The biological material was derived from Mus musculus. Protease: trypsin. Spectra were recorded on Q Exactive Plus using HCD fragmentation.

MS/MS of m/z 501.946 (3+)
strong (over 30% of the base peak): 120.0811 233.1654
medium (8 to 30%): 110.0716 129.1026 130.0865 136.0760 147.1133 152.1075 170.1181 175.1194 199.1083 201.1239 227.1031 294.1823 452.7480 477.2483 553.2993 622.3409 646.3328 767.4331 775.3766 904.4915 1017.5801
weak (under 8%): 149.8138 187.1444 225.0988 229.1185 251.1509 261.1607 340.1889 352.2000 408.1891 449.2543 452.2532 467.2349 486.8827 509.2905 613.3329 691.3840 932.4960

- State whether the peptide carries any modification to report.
  Yes, it carries hydroxyisobutyrylation on K7.

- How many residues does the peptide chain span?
  12 residues long.

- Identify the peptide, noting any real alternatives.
  FLPELHK(+86.04)TGTFK
How sure: 0.90
Alternatives: nothing close

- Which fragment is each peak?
  147.11	y1 +K
294.18	y2 +F
452.25	y4 +GT
553.30	y5 +T
767.43	y6 +K(+86.04)
904.49	y7 +H
452.75	y7 2+
1017.58	y8 +L
509.29	y8 2+
622.34	y10 2+ +PE
261.16	b2 +FL
129.10	y1-H2O
130.09	y1-NH3
613.33	y10-H2O 2+
233.17	a2
199.11	int PE-CO
227.10	int PE
251.15	int LH
340.19	int LPE
352.20	int HK(+86.04)
477.25	int PELH
691.38	int PELHK(+86.04)
110.07	Imm-H
120.08	Imm-F

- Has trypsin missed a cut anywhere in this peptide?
  No missed sites.

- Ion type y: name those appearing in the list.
  y1, y2, y4, y5, y6, y7, y8 and y10.